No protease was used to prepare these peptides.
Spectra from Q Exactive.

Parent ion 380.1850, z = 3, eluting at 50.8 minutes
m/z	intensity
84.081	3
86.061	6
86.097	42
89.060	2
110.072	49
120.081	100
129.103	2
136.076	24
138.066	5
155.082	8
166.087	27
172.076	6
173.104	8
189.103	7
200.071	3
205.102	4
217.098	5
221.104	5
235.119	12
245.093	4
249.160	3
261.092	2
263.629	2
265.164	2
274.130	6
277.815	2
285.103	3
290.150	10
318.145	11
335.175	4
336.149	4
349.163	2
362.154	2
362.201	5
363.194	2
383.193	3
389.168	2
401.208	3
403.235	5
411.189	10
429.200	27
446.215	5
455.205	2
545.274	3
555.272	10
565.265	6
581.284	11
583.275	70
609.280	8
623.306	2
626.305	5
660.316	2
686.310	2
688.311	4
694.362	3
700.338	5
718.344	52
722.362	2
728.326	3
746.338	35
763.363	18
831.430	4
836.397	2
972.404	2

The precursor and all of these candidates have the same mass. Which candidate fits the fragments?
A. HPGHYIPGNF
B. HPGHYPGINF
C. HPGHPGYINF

C, namely HPGHPGYINF.

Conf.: 99%
Assignments:
- y1 +F, 166.087
- b2 +HP, 235.119
- b4 +GH, 429.200
- b5 2+ +P, 263.629
- b6 +G, 583.275
- b7 +Y, 746.338
- b3-H2O, 274.130
- b4-H2O, 411.189
- b6-H2O, 565.265
- b7-H2O, 728.326
- a4, 401.208
- a7, 718.344
- int. PG, 155.082
- int. PGY, 318.145
- int. GHPG, 349.163
- int. PGHPG, 446.215
- int. HPGY, 455.205
- int. PGYIN, 545.274
- int. PGHPGY, 609.280
- immonium L/I, 86.097
- immonium H, 110.072
- immonium F, 120.081
- immonium Y, 136.076